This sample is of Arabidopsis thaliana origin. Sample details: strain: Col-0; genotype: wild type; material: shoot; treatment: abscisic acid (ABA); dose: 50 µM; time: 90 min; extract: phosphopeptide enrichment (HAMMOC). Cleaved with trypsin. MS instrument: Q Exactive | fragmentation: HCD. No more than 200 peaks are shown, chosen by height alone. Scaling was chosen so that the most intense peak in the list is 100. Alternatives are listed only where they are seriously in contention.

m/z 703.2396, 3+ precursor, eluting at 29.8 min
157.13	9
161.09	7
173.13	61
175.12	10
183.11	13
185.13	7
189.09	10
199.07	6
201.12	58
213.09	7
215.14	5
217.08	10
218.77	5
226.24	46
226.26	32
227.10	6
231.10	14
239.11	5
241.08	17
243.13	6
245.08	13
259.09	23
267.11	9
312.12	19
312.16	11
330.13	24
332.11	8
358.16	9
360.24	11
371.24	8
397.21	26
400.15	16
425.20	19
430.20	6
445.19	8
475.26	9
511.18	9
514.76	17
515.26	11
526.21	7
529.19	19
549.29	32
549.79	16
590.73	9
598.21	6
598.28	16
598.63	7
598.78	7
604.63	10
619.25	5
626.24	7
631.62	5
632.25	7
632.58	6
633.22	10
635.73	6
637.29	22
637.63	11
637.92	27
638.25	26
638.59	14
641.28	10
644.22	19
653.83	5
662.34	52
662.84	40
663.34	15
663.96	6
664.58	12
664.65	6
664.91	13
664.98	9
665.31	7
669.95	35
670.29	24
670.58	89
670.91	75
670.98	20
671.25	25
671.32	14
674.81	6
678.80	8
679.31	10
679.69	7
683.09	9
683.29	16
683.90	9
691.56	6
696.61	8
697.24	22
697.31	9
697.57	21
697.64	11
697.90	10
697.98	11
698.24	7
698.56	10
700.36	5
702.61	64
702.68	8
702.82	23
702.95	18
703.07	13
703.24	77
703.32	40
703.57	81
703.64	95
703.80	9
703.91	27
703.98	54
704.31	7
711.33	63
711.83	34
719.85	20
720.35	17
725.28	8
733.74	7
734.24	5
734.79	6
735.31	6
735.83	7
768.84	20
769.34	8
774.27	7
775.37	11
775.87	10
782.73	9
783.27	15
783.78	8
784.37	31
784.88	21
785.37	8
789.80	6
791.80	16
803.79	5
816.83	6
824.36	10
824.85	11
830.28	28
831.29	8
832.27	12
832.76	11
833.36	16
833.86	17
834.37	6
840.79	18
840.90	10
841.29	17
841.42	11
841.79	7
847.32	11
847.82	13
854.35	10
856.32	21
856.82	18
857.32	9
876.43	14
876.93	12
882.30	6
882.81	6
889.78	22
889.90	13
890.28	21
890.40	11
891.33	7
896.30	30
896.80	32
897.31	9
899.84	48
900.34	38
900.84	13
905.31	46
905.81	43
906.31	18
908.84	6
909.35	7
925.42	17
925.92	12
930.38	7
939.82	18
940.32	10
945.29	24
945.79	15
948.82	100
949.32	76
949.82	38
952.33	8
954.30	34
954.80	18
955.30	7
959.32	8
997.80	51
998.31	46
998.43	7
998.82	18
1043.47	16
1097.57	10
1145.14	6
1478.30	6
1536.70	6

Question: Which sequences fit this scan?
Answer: {"LSEDVRS[Phospho]DS[Phospho]EGEDEHED": 0.99}

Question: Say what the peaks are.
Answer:
* 173.13 = a2
* 183.11 = b2-H2O
* 201.12 = b2
* 245.08 = y2-H2O
* 312.16 = b3-H2O
* 332.11 = internal-SED
* 400.15 = y3
* 445.19 = b4
* 511.18 = y4-H2O
* 526.21 = b9-H3PO4^2+
* 529.19 = y4
* 590.73 = b10-H3PO4^2+
* 619.25 = b11-H3PO4^2+
* 644.22 = y5
* 670.58 = prec-H3PO4^3+
* 670.91 = prec-H3PO4^3+ 13C
* 671.25 = prec-H3PO4^3+ 13C2
* 697.24 = prec-H2O^3+
* 700.36 = b6
* 703.24 = prec^3+
* 703.57 = prec^3+ 13C
* 703.91 = prec^3+ 13C2
* 733.74 = y12-H3PO4^2+
* 782.73 = y12^2+
* 783.27 = y13-H3PO4^2+
* 783.78 = y13-H3PO4^2+ 13C
* 830.28 = y7
* 831.29 = y7 13C
* 832.27 = y13^2+
* 832.76 = y13^2+ 13C
* 840.79 = y14-H3PO4^2+
* 841.29 = y14-H3PO4^2+ 13C
* 841.79 = y14-H3PO4^2+ 13C2
* 889.78 = y14^2+
* 890.28 = y14^2+ 13C
* 905.31 = y15-H3PO4^2+
* 905.81 = y15-H3PO4^2+ 13C
* 906.31 = y15-H3PO4^2+ 13C2
* 945.29 = y15-H2O^2+
* 945.79 = y15-H2O^2+ 13C
* 948.82 = y16-H3PO4^2+
* 949.32 = y16-H3PO4^2+ 13C
* 949.82 = y16-H3PO4^2+ 13C2
* 954.30 = y15^2+
* 954.80 = y15^2+ 13C
* 955.30 = y15^2+ 13C2
* 959.32 = y8

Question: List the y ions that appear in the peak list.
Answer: y3, y4, y5, y7, y8, y12, y13, y14 and y15.